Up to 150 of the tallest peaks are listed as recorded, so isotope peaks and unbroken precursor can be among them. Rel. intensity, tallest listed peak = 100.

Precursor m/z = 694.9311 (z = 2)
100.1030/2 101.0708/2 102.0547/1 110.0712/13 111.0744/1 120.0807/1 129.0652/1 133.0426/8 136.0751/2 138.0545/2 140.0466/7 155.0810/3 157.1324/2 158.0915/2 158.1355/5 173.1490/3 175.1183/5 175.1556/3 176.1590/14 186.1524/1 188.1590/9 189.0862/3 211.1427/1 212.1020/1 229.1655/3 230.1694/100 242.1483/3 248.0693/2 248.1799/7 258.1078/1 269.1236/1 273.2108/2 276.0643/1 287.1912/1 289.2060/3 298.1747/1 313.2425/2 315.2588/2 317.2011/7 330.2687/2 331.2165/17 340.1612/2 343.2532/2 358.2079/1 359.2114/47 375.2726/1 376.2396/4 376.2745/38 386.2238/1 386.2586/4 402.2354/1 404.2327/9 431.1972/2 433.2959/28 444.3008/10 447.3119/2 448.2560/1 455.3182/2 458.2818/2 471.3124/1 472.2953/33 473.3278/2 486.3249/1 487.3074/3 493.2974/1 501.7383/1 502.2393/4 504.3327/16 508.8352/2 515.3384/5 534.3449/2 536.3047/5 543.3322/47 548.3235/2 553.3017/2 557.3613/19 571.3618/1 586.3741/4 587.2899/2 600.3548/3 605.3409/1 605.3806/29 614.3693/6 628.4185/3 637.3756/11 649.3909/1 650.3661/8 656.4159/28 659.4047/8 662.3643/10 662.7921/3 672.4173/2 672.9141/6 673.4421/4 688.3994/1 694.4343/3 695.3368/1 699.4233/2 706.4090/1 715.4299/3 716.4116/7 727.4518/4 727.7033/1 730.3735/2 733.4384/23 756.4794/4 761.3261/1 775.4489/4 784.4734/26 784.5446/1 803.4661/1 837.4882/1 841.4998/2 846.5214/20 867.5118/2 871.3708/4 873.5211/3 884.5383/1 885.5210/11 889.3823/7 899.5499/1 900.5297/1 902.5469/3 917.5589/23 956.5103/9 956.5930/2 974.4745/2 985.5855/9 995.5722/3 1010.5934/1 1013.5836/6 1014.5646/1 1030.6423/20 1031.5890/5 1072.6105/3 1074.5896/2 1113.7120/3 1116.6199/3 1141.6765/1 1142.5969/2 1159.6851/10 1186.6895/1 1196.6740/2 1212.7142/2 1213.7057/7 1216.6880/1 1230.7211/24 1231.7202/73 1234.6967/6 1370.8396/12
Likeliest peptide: [TMT6plex]-ELALQTQK[TMT6plex] - 99%
PTMs: a TMT 6/10/11-plex tag on the N-terminus and a TMT 6/10/11-plex tag on K8 | Elemental formula: C56[13C]8H111N13[15N]2O18 | Theoretical neutral mass: 1387.8441 Da | Mass error: +2.6 ppm | Bonds covered: 7 of 7 | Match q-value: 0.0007 | From protein: RNA helicase (NEMVEDRAFT_v1g92056, A7RST4) | Location: 100-107 | Organism: Nematostella vectensis | Order not fixed by the main ion series: none
Assignments: 101.0708 = Q immonium; 102.0547 = E immonium; 230.1694 = tag ion; 242.1483 = LQ internal; 331.2165 = a1; 359.2114 = b1; 376.2745 = y1; 444.3008 = a2; 472.2953 = b2; 486.3249 = y2-H2O; 487.3074 = y2-NH3; 504.3327 = y2; 515.3384 = a3; 543.3322 = b3; 605.3806 = y3; 628.4185 = a4; 656.4159 = b4; 715.4299 = y4-H2O; 716.4116 = y4-NH3; 733.4384 = y4; 756.4794 = a5; 784.4734 = b5; 846.5214 = y5; 867.5118 = b6-H2O; 885.5210 = b6; 899.5499 = y6-H2O; 900.5297 = y6-NH3; 917.5589 = y6; 985.5855 = a7; 995.5722 = b7-H2O; 1013.5836 = b7; 1030.6423 = y7

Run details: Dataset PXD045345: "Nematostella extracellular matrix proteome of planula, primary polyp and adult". Source species: Nematostella vectensis. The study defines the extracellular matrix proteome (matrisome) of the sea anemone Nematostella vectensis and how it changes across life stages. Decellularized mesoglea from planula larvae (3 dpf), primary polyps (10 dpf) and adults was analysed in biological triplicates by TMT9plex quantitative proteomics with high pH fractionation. Sample details: material: decellularized mesoglea (extracellular matrix). Digestion enzyme: trypsin. The experiment used Q Exactive as its mass spectrometer.